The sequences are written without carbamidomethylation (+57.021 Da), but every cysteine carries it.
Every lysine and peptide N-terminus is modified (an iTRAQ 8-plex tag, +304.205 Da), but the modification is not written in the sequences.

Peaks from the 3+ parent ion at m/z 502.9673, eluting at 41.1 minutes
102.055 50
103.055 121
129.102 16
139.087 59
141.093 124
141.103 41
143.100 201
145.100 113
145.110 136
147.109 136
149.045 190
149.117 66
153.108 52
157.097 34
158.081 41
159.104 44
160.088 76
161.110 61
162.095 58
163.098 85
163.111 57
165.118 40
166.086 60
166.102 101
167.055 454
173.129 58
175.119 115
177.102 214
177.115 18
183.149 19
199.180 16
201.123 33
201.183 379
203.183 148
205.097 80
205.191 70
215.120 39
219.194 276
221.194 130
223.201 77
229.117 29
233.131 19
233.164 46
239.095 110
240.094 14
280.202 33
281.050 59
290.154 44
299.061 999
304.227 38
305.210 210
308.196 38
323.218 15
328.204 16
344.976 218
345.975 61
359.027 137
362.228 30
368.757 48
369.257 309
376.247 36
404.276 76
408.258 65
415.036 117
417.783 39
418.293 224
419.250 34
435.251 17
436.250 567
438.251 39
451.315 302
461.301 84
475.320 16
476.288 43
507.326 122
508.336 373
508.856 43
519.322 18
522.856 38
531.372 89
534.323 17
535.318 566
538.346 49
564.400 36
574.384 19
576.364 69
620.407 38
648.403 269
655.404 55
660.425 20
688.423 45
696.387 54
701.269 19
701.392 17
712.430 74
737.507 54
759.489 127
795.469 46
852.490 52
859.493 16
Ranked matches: {"MVLFGFGK": "high, 99%"}
Modified residues: only the fixed ones
Chemical formula: C58[13C]14H115N15[15N]2O15S
Calculated monoisotopic mass: 1505.8890 Da
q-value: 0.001
From protein: Peptide methionine sulfoxide reductase MsrA (msrA, B0JW73)
Residues: 1-8
Species: Microcystis aeruginosa
Measured neutral mass: 1505.880 Da
Marked peaks: 436.250 = b1; 535.318 = b2; 508.336 = y2; 451.315 = y1; 648.403 = b3; 305.210 = intact tag; 507.326 = a2; 712.430 = y4; 408.258 = a1; 655.404 = y3; 852.490 = b5; 795.469 = b4; 620.407 = a3; 328.204 = y3^2; 859.493 = y5

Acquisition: Sample: Microcystis aeruginosa. Conditions of this sample: strain: FACHB-905; material: cells; medium: BG-11 with varied phosphorus; time: 7 days; mixed conditions: phosphorus 5.4 mg/L (2 replicates), 0.054 mg/L (3 replicates), 0 mg/L (3 replicates); fraction: SCX fraction 6. The enzyme used for digestion was trypsin. Instrument and fragmentation method: Q Exactive HF, HCD.